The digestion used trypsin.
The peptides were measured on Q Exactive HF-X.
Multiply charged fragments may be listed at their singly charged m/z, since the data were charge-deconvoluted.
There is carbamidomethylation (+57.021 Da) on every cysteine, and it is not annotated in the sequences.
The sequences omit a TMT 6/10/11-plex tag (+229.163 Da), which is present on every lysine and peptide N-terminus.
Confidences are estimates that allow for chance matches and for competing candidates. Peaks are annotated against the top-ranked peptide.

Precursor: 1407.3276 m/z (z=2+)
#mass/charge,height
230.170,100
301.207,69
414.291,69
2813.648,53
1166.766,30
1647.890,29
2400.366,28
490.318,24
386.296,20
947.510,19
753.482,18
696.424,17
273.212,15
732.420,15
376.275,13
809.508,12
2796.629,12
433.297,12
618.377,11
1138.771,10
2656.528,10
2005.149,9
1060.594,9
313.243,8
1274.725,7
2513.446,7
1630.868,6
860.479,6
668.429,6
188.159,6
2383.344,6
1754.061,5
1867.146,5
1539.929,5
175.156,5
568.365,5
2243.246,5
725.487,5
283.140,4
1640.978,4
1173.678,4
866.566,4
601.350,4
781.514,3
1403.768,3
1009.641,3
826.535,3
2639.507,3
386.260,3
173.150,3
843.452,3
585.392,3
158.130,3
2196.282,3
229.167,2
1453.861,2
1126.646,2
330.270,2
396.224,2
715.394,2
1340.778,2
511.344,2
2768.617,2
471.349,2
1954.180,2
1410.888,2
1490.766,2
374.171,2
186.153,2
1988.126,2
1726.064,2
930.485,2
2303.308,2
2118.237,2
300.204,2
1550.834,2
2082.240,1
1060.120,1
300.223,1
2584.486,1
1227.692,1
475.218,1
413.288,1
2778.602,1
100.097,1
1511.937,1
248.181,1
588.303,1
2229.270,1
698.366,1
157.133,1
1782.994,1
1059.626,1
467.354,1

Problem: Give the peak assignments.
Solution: 376.275 = y1 +K | 433.297 = y2 +G | 490.318 = y3 +G | 618.377 = y4 +Q | 732.420 = y5 +N | 860.479 = y6 +Q | 947.510 = y7 +S | 1060.594 = y8 +L | 1173.678 = y9 +L | 1274.725 = y10 +T | 1403.768 = y11 +E | 1550.834 = y12 +F | 1647.890 = y13 +P | 2005.149 = y14 +K | 2118.237 = y15 +L | 1059.626 = y15^2 | 2303.308 = y17 +GQ | 2400.366 = y18 +P | 2513.446 = y19 +L | 301.207 = b1 +A | 414.291 = b2 +L | 511.344 = b3 +P | 568.365 = b4 +G | 696.424 = b5 +Q | 809.508 = b6 +L | 1166.766 = b7 +K | 1410.888 = b9 +PF | 1539.929 = b10 +E | 1640.978 = b11 +T | 1754.061 = b12 +L | 1867.146 = b13 +L | 1954.180 = b14 +S | 2082.240 = b15 +Q | 2196.282 = b16 +N | 601.350 = y4-NH3 | 715.394 = y5-NH3 | 843.452 = y6-NH3 | 930.485 = y7-NH3 | 1630.868 = y13-NH3 | 1988.126 = y14-NH3 | 2229.270 = y16-NH3 | 2383.344 = y18-NH3 | 273.212 = a1 | 386.296 = a2 | 668.429 = a5 | 781.514 = a6 | 1138.771 = a7 | 1511.937 = a10 | 1726.064 = a12 | 2813.648 = parent | 283.140 = internal-PGQ | 374.171 = internal-PFE | 396.224 = internal-LPGQ | 471.349 = internal-LK | 475.218 = internal-PFET | 588.303 = internal-PFETL | 753.482 = internal-PGQLK | 230.170 = cleaved tag | 1060.120 = y15^2 iso1

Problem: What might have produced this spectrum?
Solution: ALPGQLKPFETLLSQNQGGK - 99%

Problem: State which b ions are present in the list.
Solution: b1, b2, b3, b4, b5, b6, b7, b9, b10, b11, b12, b13, b14, b15 and b16.

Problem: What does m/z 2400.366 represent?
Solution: The peak at m/z 2400.366 belongs to y18, i.e. the last 18 residues (PGQLKPFETLLSQNQGGK), charge 1+.

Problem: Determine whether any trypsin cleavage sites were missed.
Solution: None present.

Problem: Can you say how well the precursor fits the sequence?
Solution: The calculated value is m/z 1407.3283, and the resulting error is -0.5 ppm.